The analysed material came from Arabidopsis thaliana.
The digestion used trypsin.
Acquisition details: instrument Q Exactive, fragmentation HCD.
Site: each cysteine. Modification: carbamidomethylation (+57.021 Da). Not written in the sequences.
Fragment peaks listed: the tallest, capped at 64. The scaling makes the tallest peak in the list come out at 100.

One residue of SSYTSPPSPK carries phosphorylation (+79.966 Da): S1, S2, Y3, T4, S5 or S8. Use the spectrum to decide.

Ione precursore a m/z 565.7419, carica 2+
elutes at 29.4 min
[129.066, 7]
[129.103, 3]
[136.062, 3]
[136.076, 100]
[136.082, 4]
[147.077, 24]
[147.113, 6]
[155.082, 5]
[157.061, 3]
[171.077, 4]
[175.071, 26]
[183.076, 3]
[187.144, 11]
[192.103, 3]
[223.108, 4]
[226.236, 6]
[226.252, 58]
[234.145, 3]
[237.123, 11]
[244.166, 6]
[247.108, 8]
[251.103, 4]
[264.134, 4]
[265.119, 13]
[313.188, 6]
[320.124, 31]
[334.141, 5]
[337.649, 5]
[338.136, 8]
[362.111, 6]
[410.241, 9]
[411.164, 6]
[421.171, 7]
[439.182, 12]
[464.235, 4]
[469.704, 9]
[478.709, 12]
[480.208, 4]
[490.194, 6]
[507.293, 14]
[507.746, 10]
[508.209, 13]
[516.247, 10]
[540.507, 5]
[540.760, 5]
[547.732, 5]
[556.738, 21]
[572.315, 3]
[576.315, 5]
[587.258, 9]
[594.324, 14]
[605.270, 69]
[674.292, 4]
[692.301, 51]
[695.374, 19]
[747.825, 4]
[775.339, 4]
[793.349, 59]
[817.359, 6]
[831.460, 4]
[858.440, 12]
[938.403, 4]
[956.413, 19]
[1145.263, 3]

The ions y3 at 411.164 and y5 at 605.270 fit S8 and not S5. Fits S8, not T4: b4 at 439.182, y5 at 605.270 and y6 at 692.301. The ion evidence from y5 at 605.270, y6 at 692.301 and y7 at 793.349 matches a modified S8 and not a modification on Y3. The modification sits at S8, so the peptide is SSYTSPPS[Phospho]PK.

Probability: 99%
Explained peaks:
147.113	y1
244.166	y2
411.164	y3
605.270	y5
692.301	y6
793.349	y7
956.413	y8
478.709	y8++
175.071	b2
338.136	b3
439.182	b4
129.103	y1-H2O
313.188	y3-H3PO4
410.241	y4-H3PO4
507.293	y5-H3PO4
587.258	y5-H2O
594.324	y6-H3PO4
674.292	y6-H2O
337.649	y6-H2O++
695.374	y7-H3PO4
775.339	y7-H2O
858.440	y8-H3PO4
938.403	y8-H2O
469.704	y8-H2O++
157.061	b2-H2O
320.124	b3-H2O
421.171	b4-H2O
147.077	a2
556.738	precursor-H2O++
223.108	SY-CO internal
237.123	YT-CO internal
247.108	YT-H2O internal
251.103	SY internal
265.119	YT internal
362.111	PPS[Phospho] internal
136.076	Imm-Y